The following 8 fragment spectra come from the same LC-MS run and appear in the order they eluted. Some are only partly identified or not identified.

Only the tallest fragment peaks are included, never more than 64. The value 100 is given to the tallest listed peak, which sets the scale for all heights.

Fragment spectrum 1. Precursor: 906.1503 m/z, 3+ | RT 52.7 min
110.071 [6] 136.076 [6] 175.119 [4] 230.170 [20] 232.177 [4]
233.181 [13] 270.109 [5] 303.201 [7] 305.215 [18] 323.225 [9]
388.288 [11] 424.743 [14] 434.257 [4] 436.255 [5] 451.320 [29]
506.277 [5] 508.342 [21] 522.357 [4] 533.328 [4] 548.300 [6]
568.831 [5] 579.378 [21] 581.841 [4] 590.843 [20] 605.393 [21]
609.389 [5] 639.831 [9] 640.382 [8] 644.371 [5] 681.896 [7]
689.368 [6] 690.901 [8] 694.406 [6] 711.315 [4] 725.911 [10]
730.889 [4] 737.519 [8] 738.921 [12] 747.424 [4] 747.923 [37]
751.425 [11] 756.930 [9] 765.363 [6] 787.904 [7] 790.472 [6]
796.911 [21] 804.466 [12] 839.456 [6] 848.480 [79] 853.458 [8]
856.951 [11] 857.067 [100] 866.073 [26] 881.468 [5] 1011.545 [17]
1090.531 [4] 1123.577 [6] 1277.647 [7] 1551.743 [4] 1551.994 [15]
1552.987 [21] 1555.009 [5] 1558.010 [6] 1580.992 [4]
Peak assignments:
m/z 451.320: y1 +K(+304.21)
m/z 508.342: y2 +G
m/z 579.378: y3 +A
m/z 694.406: y4 +D
m/z 751.425: y5 +G
m/z 848.480: y6 +P
m/z 424.743: y6(2+)
m/z 1011.545: y7 +Y
m/z 506.277: y7(2+)
m/z 737.519: b1 +(+304.21)-K(+304.21)
m/z 639.831: b6(2+)
m/z 689.368: b7(2+) +V
m/z 796.911: b9(2+) +TN
m/z 853.458: b10(2+) +I
m/z 533.328: b5-98(2+)
m/z 590.843: b6-98(2+)
m/z 640.382: b7-98(2+)
m/z 690.901: b8-98(2+)
m/z 730.889: b8-18(2+)
m/z 747.923: b9-98(2+)
m/z 787.904: b9-18(2+)
m/z 804.466: b10-98(2+)
m/z 270.109: internal PGD
m/z 136.076: Y immonium
m/z 305.215: cleaved tag
Best candidate: (+304.21)-K(+304.21)TSAS(+79.97)DVTNIYPGDAGK(+304.21)
Assignment confidence: leaning, 65%
Alternative assignments: (+304.21)-K(+304.21)TS(+79.97)ASDVTNIYPGDAGK(+304.21) - doubtful, 30%; (+304.21)-K(+304.21)T(+79.97)SASDVTNIYPGDAGK(+304.21) - doubtful, 5%
Taxon: Homo sapiens

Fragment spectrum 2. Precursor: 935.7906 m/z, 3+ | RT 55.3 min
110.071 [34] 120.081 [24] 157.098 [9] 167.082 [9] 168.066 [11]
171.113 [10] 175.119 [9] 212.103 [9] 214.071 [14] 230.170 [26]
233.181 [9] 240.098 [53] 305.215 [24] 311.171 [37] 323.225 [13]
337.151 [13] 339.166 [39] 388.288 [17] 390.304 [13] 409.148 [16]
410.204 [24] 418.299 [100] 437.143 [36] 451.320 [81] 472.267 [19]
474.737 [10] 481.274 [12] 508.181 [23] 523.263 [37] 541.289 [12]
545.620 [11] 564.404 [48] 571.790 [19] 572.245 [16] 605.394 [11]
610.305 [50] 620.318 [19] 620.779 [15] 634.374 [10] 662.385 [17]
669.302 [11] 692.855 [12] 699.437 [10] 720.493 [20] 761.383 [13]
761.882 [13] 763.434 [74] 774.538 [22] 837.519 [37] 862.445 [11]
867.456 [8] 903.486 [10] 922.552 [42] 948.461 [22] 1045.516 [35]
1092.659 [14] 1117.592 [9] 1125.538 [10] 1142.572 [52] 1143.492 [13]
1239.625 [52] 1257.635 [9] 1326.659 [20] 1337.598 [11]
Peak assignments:
m/z 175.119: y1 +R
m/z 610.305: y5
m/z 1143.492: y10
m/z 572.245: y10(2+)
m/z 620.779: y11(2+) +P
m/z 1337.598: y12 +P
m/z 669.302: y12(2+)
m/z 418.299: b1 +(+304.21)-I
m/z 662.385: b3 +PM(+15.99)
m/z 763.434: b4 +T
m/z 948.461: y9-98
m/z 474.737: y9-98(2+)
m/z 1045.516: y10-98
m/z 523.263: y10-98(2+)
m/z 1142.572: y11-98
m/z 571.790: y11-98(2+)
m/z 1239.625: y12-98
m/z 620.318: y12-98(2+)
m/z 1326.659: y13-98
m/z 699.437: b4-64
m/z 1117.592: b8-18
m/z 390.304: a1
m/z 437.143: internal PTAS(+79.97)
m/z 110.071: H immonium
m/z 120.081: F immonium
m/z 305.215: cleaved tag
Best candidate: (+304.21)-IPM(+15.99)TPTSSFVSPPPPTAS(+79.97)PHSNR
Assignment confidence: fairly confident, 85%
Alternative assignments: (+304.21)-IPM(+15.99)TPTSSFVSPPPPT(+79.97)ASPHSNR - doubtful, 5%
Chemical formula: C114[13C]7H191N30[15N]2O40PS
Error: -1.1 ppm
Bond coverage: 8 of 22
Taxon: Homo sapiens

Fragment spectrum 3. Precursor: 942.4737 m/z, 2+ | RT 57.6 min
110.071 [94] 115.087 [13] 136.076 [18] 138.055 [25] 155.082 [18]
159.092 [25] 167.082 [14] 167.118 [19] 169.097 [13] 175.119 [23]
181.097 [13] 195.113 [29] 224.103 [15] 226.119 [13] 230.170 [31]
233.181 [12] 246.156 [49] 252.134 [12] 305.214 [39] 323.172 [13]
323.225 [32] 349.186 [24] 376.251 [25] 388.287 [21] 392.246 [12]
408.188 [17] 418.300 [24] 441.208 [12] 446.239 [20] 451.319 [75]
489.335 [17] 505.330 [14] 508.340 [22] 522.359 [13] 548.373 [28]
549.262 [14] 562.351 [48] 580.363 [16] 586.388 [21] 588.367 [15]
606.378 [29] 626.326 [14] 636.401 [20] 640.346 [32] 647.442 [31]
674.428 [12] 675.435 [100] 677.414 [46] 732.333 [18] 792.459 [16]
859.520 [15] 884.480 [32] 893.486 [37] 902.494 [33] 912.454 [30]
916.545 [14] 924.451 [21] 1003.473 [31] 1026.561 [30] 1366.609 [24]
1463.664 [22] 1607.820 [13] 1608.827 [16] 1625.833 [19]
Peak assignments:
m/z 175.119: y1 +R
m/z 246.156: y2 +A
m/z 626.326: y6
m/z 1026.561: y10
m/z 376.251: b1 +(+304.21)-A
m/z 489.335: b2 +L
m/z 441.208: y4-17
m/z 548.373: a3
m/z 893.486: precursor-98(2+)
m/z 305.214: cleaved tag
Best candidate: (+304.21)-ALSS(+79.97)DSILSPAPDAR
Assignment confidence: tentative, 50%
Alternative assignments: (+304.21)-ALS(+79.97)SDSILSPAPDAR - doubtful, 35%
Taxon: Homo sapiens

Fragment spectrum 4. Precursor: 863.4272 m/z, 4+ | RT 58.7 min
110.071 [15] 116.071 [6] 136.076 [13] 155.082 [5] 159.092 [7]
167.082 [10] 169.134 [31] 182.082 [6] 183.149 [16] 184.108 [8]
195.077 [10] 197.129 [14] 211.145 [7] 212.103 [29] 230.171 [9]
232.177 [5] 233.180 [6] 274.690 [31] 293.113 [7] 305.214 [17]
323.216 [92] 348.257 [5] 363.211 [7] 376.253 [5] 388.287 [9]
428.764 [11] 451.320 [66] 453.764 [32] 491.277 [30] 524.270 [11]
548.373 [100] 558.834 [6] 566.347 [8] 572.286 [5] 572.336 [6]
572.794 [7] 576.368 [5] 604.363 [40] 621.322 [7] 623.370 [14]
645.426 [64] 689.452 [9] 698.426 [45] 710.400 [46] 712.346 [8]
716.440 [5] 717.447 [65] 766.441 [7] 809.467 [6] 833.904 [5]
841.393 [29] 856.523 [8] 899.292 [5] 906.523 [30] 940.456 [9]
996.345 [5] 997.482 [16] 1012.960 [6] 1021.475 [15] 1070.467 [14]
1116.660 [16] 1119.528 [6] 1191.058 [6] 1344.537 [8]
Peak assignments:
m/z 451.320: y1 +K(+304.21)
m/z 548.373: y2 +P
m/z 274.690: y2(2+)
m/z 645.426: y3 +P
m/z 323.216: y3(2+)
m/z 856.523: y5 +PN
m/z 428.764: y5(2+)
m/z 376.253: b1 +(+304.21)-A
m/z 491.277: b2 +D
m/z 604.363: b3 +L
m/z 717.447: b4 +I
m/z 348.257: a1
m/z 576.368: a3
m/z 689.452: a4
m/z 155.082: internal GP
m/z 169.134: internal VP-28
m/z 183.149: internal IP-28
m/z 184.108: internal PN-28
m/z 197.129: internal VP
m/z 211.145: internal IP
m/z 212.103: internal PN
m/z 110.071: H immonium
m/z 136.076: Y immonium
m/z 305.214: cleaved tag
Best candidate: (+304.21)-ADLIPYQDS(+79.97)PEGPDHSSASSGVPNPPK(+304.21)
Assignment confidence: tentative, 50%
Alternative assignments: (+304.21)-ADLIPY(+79.97)QDSPEGPDHSSASSGVPNPPK(+304.21) - doubtful, 10%; (+304.21)-ADLIPYQDSPEGPDHS(+79.97)SASSGVPNPPK(+304.21) - doubtful, 5%; (+304.21)-ADLIPYQDSPEGPDHSS(+79.97)ASSGVPNPPK(+304.21) - doubtful, 5%; something unlisted - doubtful, 30%

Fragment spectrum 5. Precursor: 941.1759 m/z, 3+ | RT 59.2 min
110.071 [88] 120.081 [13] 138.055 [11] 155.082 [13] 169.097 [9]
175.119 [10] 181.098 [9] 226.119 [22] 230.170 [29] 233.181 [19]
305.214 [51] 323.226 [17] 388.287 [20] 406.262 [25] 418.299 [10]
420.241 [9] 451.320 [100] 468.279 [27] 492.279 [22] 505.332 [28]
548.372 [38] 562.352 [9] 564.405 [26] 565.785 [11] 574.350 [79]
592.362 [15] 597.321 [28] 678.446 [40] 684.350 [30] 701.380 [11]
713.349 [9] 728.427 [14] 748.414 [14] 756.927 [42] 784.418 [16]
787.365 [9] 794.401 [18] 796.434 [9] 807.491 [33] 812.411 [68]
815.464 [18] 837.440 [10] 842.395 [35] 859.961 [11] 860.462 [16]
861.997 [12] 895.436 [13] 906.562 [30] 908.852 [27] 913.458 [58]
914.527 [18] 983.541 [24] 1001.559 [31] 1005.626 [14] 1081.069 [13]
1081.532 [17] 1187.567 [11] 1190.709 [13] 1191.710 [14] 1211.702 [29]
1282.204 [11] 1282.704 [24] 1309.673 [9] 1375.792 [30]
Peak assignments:
m/z 451.320: y1 +K(+304.21)
m/z 564.405: y2 +L
m/z 678.446: y3 +N
m/z 807.491: y4 +E
m/z 906.562: y5 +V
m/z 1005.626: y6 +V
m/z 1190.709: y8 +GQ
m/z 1375.792: y10 +GQ
m/z 756.927: y11(2+) +H
m/z 861.997: y13(2+) +PI
m/z 406.262: b1 +(+304.21)-T
m/z 505.332: b2 +V
m/z 1309.673: b10
m/z 748.414: y11-17(2+)
m/z 574.350: b3-98
m/z 728.427: b5-98
m/z 815.464: b6-98
m/z 914.527: b7-98
m/z 1001.559: b8-98
m/z 1081.532: b8-18
m/z 1211.702: b10-98
m/z 859.961: b15-98(2+)
m/z 155.082: internal PG
m/z 110.071: H immonium
m/z 305.214: cleaved tag
m/z 860.462: b15-98(2+) isotope
m/z 1191.710: y8 isotope
Best candidate: (+304.21)-TVS(+79.97)PGSVSPIHGQGQVVENLK(+304.21)
Assignment confidence: leaning, 80%
Alternative assignments: (+304.21)-TVSPGS(+79.97)VSPIHGQGQVVENLK(+304.21) - doubtful, 15%
Taxon: Homo sapiens

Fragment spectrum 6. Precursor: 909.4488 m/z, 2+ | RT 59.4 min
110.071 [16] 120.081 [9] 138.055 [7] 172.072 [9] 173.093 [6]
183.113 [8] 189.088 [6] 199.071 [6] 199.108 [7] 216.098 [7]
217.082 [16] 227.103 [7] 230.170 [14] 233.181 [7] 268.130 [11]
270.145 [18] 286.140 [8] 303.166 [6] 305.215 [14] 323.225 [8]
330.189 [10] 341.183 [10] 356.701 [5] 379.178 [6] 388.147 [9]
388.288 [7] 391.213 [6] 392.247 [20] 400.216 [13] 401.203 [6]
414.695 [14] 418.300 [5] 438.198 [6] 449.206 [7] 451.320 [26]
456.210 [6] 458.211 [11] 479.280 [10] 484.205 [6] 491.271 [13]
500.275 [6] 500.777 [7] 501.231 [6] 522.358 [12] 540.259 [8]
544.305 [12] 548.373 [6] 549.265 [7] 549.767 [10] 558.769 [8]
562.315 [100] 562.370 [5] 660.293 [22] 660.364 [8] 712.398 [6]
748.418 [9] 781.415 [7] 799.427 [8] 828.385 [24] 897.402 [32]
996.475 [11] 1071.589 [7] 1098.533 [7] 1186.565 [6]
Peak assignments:
m/z 303.166: y3 +NGL
m/z 392.247: b1 +(+304.21)-S
m/z 479.280: b2 +S
m/z 660.293: b3 +T(+79.97)
m/z 828.385: b5 +PA
m/z 1186.565: b9
m/z 286.140: y3-17
m/z 501.231: y5-18
m/z 562.315: b3-98
m/z 897.402: b6-18
m/z 996.475: b7-18
m/z 388.147: internal DTNG
m/z 401.203: internal TAID
m/z 305.215: cleaved tag
Best candidate: (+304.21)-SST(+79.97)PASVTAIDTNGL
Assignment confidence: fairly confident, 85%
Alternative assignments: something unlisted - doubtful, 15%
Chemical formula: C67[13C]7H126N17[15N]2O31P
Error: +2.8 ppm
Bond coverage: 6 of 14
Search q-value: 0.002
Taxon: Homo sapiens

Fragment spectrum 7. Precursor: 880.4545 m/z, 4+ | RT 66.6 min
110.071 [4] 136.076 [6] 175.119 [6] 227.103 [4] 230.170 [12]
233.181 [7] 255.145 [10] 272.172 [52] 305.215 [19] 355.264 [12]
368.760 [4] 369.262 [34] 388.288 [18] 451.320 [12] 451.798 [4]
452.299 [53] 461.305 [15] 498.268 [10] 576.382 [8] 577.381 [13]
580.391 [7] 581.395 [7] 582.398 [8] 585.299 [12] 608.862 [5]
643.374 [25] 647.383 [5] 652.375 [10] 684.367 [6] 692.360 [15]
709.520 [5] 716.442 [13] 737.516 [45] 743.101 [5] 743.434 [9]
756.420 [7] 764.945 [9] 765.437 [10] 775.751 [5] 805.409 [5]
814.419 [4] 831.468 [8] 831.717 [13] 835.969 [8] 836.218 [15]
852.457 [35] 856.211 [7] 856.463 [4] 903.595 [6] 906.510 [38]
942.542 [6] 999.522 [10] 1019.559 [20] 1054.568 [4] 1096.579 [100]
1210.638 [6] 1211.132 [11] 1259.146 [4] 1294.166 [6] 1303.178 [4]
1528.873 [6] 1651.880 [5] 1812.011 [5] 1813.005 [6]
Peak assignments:
m/z 175.119: y1 +R
m/z 272.172: y2 +P
m/z 498.268: y4 +PE
m/z 585.299: y5 +S
m/z 684.367: y6 +V
m/z 852.457: y8 +PA
m/z 999.522: y9 +F
m/z 1096.579: y10 +P
m/z 1528.873: y11 +K(+304.21)
m/z 764.945: y11(2+)
m/z 1812.011: y13 +PW
m/z 906.510: y13(2+)
m/z 1019.559: y15(2+) +PE
m/z 737.516: b1 +(+304.21)-K(+304.21)
m/z 369.262: b1(2+)
m/z 255.145: y2-17
m/z 1210.638: y19-98(2+)
m/z 903.595: b3-98
m/z 452.299: b3-98(2+)
m/z 608.862: b6-98(2+)
m/z 692.360: b7-98(2+)
m/z 805.409: b9-98(2+)
m/z 709.520: a1
m/z 227.103: internal PE
m/z 716.442: internal PWK(+304.21)
m/z 942.542: internal PEPWK(+304.21)
m/z 305.215: cleaved tag
m/z 1211.132: y19-98(2+) isotope
m/z 1813.005: y13 isotope
Best candidate: (+304.21)-K(+304.21)PS(+79.97)PSES(+79.97)PEPWK(+304.21)PFPAVSPEPR
Assignment confidence: fairly confident, 90%
Alternative assignments: (+304.21)-K(+304.21)PSPS(+79.97)ES(+79.97)PEPWK(+304.21)PFPAVSPEPR - doubtful, 5%
Chemical formula: C137[13C]21H245N31[15N]6O48P2
Error: +0.5 ppm
Bond coverage: 12 of 21
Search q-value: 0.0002
Taxon: Homo sapiens

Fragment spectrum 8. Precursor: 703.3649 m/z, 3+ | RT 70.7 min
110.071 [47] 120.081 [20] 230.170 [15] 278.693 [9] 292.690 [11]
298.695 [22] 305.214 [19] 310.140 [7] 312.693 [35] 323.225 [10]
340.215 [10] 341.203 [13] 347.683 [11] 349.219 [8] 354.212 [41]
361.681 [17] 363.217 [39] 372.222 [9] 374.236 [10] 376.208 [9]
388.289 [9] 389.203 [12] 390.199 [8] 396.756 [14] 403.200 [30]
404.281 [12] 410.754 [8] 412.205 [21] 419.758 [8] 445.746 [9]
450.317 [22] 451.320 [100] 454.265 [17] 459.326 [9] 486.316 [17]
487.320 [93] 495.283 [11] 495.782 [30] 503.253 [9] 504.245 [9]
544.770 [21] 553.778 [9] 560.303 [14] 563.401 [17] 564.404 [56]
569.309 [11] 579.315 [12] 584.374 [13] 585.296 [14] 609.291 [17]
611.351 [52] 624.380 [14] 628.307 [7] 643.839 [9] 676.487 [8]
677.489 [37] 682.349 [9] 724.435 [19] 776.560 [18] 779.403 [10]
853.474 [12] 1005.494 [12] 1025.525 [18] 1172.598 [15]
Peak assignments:
m/z 451.320: y1 +K(+304.21)
m/z 611.351: y2 +C(+57.02)
m/z 724.435: y3 +L
m/z 853.474: y4 +E
m/z 1025.525: y6 +GD
m/z 1172.598: y7 +F
m/z 585.296: b2 +(+304.21)-S(+79.97)L
m/z 361.681: b3(2+) +H
m/z 412.205: b4(2+) +T
m/z 628.307: b8(2+)
m/z 354.212: y3-17(2+)
m/z 487.320: b2-98
m/z 624.380: b3-98
m/z 312.693: b3-98(2+)
m/z 363.217: b4-98(2+)
m/z 403.200: b4-18(2+)
m/z 419.758: b5-98(2+)
m/z 579.315: b8-98(2+)
m/z 643.839: b9-98(2+)
m/z 110.071: H immonium
m/z 120.081: F immonium
m/z 305.214: cleaved tag
Best candidate: (+304.21)-S(+79.97)LHTLFGDELC(+57.02)K(+304.21)
Assignment confidence: confident, 99%
Chemical formula: C78[13C]14H149N18[15N]4O29PS
Error: +2.8 ppm
Bond coverage: 9 of 11
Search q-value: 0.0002
Taxon: Bos taurus

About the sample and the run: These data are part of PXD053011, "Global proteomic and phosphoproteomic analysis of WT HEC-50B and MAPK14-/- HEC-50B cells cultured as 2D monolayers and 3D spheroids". In terms of species, the sample is from Homo sapiens. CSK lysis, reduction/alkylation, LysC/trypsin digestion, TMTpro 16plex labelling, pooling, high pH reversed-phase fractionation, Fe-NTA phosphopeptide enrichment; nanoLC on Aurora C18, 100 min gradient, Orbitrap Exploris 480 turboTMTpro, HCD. The protein sample was treated with trypsin for digestion. Spectra from Orbitrap Exploris 480, fragmentation method HCD.